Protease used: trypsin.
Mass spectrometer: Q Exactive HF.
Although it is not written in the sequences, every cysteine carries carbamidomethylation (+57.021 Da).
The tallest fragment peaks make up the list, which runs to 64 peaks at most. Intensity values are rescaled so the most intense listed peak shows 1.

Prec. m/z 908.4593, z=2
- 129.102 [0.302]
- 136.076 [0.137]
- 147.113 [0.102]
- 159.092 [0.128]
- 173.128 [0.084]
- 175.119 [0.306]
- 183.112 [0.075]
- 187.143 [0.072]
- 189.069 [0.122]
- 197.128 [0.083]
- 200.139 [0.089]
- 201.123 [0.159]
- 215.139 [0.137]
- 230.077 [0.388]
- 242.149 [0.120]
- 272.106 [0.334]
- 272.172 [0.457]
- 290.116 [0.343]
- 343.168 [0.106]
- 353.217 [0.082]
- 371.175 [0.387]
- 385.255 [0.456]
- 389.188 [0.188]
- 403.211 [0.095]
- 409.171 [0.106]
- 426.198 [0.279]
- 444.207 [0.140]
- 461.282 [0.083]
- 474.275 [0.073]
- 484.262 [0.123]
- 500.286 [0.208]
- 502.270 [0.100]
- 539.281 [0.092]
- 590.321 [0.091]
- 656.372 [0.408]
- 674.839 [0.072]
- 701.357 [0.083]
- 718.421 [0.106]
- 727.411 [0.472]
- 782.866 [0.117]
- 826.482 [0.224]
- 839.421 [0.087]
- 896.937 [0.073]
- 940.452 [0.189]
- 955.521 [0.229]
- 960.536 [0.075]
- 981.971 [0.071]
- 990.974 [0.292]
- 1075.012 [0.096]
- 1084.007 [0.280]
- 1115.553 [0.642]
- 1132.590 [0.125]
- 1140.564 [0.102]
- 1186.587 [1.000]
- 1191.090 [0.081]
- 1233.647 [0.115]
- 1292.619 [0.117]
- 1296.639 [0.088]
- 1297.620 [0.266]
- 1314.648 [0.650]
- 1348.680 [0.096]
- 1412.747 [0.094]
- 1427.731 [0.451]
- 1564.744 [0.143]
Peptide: GMTVLQACEVAGVDIPR, probability 0.99
Monoisotopic mass: 1814.9019 Da
Explained intensity: 62%
Bonds covered: 14 of 16
Residues whose order the peaks leave open: G1-M2, G12-V13
Marked peaks:
y11 1186.587
y12 1314.648
y10 1115.553
y7 727.411
y2 272.172
y3 385.255
y13 1427.731
y6 656.372
b4-H2O 371.175
b3 290.116
b3-H2O 272.106
y1 175.119
y12-NH3 1297.620
y9 955.521
y8 826.482
y4 500.286
b4 389.188
int TV 201.123
b5-H2O 484.262
b2 189.069
int LQ 242.149
b5 502.270
y12-H2O 1296.639
int TV-CO 173.128
b7 701.357
int TV-H2O 183.112
a5 474.275